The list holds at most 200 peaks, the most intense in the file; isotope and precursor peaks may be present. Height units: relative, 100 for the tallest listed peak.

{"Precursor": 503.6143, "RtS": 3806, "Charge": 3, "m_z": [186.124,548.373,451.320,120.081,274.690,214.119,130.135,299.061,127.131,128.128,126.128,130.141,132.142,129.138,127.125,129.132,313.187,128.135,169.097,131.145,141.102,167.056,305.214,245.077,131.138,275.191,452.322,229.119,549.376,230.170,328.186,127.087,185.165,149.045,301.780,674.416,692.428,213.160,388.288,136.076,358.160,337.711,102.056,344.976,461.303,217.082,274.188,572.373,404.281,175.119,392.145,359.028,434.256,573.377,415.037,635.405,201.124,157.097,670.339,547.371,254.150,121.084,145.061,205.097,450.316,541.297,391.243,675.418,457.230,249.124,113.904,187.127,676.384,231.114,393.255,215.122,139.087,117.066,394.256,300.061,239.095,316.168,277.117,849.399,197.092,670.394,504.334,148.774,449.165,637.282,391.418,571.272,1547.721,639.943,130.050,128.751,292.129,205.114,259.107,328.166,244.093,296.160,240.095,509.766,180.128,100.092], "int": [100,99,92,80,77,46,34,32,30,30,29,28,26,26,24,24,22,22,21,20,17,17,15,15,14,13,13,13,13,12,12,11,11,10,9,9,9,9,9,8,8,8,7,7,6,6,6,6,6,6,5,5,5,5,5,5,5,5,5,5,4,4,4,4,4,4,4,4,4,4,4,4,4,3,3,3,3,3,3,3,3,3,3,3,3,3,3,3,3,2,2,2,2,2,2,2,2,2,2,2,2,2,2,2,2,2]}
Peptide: NVVLDEFGSPK(tmtpro) - 99%
Mods: a TMTpro tag on K11
Formula: C62[13C]7H110N14[15N]2O21
Share of listed intensity explained: 78%
Backbone bonds with an ion: 8 of 10
Observed mass: 1507.821 Da
Fragment annotation: 451.320 y1 +K(tmtpro), 548.373 y2 +P, 274.690 y2 2+, 635.405 y3 +S, 692.428 y4 +G, 214.119 b2 +NV, 313.187 b3 +V, 541.297 b5 +LD, 670.339 b6 +E, 674.416 y4-H2O, 337.711 y4-H2O 2+, 197.092 b2-NH3, 296.160 b3-NH3, 186.124 a2, 117.066 internal-GS-CO, 145.061 internal-GS, 185.165 internal-VL-CO, 201.124 internal-LD-CO, 205.097 internal-FG, 213.160 internal-VL, 217.082 internal-DE-CO, 229.119 internal-LD, 245.077 internal-DE, 249.124 internal-EF-CO, 259.107 internal-EF-H2O, 277.117 internal-EF, 292.129 internal-FGS, 328.186 internal-VLD, 358.160 internal-LDE, 392.145 internal-DEF, 449.165 internal-DEFG, 457.230 internal-VLDE, 102.056 immonium E, 120.081 immonium F, 305.214 whole tag, 126.128 reporter ion, 127.125 reporter ion, 127.131 reporter ion, 128.128 reporter ion, 128.135 reporter ion, 129.132 reporter ion, 129.138 reporter ion, 130.135 reporter ion, 130.141 reporter ion, 131.138 reporter ion, 131.145 reporter ion, 132.142 reporter ion, 121.084 immonium F iso1, 187.127 a2 iso1, 215.122 b2 iso1, 275.191 y2 2+ iso1, 452.322 y1 iso1, 549.376 y2 iso1, 675.418 y4-H2O iso1

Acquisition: The sample was prepared from Arabidopsis thaliana. Proteins were proteolysed with trypsin. The peptide ions were fragmented by HCD; the mass spectrometer was Q Exactive HF.